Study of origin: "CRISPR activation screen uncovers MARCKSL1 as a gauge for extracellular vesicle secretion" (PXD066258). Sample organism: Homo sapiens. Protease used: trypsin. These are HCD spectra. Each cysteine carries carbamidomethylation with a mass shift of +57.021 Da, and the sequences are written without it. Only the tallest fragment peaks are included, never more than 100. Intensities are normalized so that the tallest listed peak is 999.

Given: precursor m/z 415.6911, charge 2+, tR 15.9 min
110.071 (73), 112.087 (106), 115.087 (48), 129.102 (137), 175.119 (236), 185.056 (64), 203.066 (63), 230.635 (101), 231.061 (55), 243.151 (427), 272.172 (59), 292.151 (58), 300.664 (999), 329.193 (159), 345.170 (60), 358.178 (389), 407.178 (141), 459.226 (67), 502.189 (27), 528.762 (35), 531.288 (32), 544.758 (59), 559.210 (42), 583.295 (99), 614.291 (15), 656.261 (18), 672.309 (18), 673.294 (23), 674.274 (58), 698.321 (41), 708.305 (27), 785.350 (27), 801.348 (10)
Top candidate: SNGENGPR (90%)
Mods: none
Chemical formula: C31H51N13O14
Calculated mass: 829.3678 Da
Mass error: -0.2 ppm
Backbone bonds with an ion: 3 of 7
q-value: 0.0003
Source protein: TBC1 domain family member 10A (TBC1D10A, Q9BXI6)
Protein positions: 4-11
Species: Homo sapiens
Neutral mass: 829.368 Da
Residues the ladder does not order: S1-N5
Peaks accounted for: [(112.087, "R-NH3 immonium"), (175.119, "y1"), (185.056, "b2-NH3"), (272.172, "y2"), (329.193, "y3"), (407.178, "precursor-NH3^2+"), (502.189, "b5"), (559.210, "b6"), (656.261, "b7")]